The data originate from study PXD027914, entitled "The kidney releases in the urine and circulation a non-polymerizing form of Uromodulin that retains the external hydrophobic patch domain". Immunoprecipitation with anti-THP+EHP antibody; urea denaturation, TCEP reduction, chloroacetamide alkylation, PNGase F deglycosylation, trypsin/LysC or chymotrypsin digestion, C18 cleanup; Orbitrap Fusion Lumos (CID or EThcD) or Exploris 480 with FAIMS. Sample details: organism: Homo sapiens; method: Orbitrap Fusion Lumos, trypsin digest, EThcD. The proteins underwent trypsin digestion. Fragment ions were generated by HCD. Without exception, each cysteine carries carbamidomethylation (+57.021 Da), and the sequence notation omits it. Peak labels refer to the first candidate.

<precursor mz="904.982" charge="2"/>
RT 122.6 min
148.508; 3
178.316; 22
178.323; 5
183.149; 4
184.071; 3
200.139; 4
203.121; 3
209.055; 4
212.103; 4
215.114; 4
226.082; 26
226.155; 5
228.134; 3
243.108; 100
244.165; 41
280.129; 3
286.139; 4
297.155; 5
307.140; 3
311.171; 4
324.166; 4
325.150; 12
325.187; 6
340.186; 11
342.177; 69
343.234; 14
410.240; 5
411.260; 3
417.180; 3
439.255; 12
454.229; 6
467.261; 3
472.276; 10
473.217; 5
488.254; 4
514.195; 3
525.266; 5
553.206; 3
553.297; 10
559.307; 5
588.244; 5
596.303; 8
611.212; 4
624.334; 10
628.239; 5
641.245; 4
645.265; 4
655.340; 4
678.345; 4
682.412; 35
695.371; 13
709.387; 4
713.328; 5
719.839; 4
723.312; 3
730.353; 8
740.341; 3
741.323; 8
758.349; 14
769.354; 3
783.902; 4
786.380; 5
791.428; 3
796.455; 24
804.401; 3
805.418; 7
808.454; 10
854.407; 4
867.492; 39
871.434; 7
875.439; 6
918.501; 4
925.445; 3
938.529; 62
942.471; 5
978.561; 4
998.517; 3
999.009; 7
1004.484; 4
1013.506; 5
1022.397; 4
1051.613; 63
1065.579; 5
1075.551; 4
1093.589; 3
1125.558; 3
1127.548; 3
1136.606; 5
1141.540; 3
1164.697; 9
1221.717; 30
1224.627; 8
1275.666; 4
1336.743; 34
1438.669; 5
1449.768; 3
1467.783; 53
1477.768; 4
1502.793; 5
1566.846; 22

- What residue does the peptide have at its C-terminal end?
  Lysine, K.

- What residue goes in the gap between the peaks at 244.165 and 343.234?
  The gap is 99.069, which matches valine (V), residue mass 99.068.

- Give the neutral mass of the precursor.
  1807.949 Da. Working: subtract the proton mass 1.00728 from the m/z, then multiply by 2.

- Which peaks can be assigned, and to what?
  200.139: int. QV-CO; 212.103: int. NP; 215.114: a2; 226.082: b2-NH3; 226.155: y2-H2O; 228.134: int. QV; 243.108: b2; 244.165: y2; 286.139: int. DGL; 324.166: b3-H2O; 325.150: b3-NH3; 325.187: int. NPI; 340.186: int. PIE; 342.177: b3; 343.234: y3; 417.180: int. MDGL; 439.255: int. PIEV; 454.229: int. NPIE; 472.276: y4; 473.217: b4; 588.244: b5; 628.239: b6-NH3; 645.265: b6; 682.412: y6; 730.353: a7; 740.341: b7-H2O; 741.323: b7-NH3; 758.349: b7; 796.455: y7; 854.407: b8-NH3; 867.492: y8; 871.434: b8; 925.445: b9-NH3; 938.529: y9; 942.471: b9; 1013.506: b10; 1051.613: y10; 1127.548: b11; 1164.697: y11; 1221.717: y12; 1336.743: y13; 1449.768: y14-H2O; 1467.783: y14; 1566.846: y15

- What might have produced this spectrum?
  NQVMDGLLAANPIEVPK - almost certain, 99%

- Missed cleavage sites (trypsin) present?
  Count: 0.